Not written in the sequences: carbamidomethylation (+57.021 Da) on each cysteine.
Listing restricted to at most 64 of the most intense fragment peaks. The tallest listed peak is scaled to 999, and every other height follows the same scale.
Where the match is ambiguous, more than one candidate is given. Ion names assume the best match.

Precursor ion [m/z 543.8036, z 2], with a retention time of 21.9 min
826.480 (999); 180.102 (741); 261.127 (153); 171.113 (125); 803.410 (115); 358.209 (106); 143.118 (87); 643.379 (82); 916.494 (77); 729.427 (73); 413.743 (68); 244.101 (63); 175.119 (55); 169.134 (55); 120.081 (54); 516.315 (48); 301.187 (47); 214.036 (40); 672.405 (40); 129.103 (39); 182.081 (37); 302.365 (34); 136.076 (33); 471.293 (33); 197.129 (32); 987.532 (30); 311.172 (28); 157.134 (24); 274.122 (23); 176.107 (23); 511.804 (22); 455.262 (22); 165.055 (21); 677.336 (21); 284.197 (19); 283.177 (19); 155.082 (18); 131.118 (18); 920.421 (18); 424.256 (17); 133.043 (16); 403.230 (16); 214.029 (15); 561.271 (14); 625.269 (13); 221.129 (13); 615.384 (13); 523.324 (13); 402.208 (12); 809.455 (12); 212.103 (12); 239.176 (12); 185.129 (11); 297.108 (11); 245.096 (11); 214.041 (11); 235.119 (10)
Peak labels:
826.480  y8
261.127  b2
729.427  y7
413.743  y8++
175.119  y1
516.315  y4
672.405  y6
197.129  b2-CH4SO
311.172  int. PGGV
511.804  prec-CH4SO++
424.256  int. PGGVL
403.230  y3
615.384  y5
523.324  int. PGGVLV
809.455  y8-NH3
212.103  int. PGG
Best hit: IM(ox)PGGVLVER
Conf.: secure
Mods: oxidation on M2; Theoretical neutral mass: 1085.5903 Da; Mass error: +2.1 ppm; Intensity explained: 42%; Bonds covered: 7 of 9; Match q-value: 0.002; Precursor neutral mass: 1085.593 Da; Order taken from the database: I1-M2, V8-E9

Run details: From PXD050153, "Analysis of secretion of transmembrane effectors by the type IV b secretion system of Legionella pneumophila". Derived from Legionella pneumophila. Enzyme: trypsin. Tandem mass spectra were obtained on Q Exactive by means of HCD fragmentation.